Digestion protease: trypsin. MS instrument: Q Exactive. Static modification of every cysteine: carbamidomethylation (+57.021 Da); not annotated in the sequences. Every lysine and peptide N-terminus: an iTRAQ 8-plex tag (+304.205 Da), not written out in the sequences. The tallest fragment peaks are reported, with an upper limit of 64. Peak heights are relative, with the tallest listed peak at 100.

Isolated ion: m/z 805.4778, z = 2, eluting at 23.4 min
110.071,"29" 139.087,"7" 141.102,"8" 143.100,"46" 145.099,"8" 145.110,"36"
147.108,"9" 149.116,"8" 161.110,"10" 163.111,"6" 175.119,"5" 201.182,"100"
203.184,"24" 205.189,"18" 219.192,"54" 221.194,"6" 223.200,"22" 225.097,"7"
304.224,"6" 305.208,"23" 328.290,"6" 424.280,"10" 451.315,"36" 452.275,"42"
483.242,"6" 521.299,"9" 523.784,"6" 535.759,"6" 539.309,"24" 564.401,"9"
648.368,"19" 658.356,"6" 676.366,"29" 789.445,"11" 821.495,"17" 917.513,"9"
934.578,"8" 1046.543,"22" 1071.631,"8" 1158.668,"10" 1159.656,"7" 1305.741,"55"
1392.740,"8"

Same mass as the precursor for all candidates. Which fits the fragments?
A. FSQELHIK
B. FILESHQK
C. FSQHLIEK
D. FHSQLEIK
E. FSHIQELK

(E)

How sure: 99%
Peak annotations: 110.071 [imm(H)] | 305.208 [cleaved tag] | 424.280 [a1] | 451.315 [y1] | 452.275 [b1] | 521.299 [b2-18] | 523.784 [b6^2] | 539.309 [b2] | 564.401 [y2] | 648.368 [a3] | 658.356 [b3-18] | 676.366 [b3] | 789.445 [b4] | 821.495 [y4] | 917.513 [b5] | 934.578 [y5] | 1046.543 [b6] | 1071.631 [y6] | 1158.668 [y7] | 1159.656 [b7]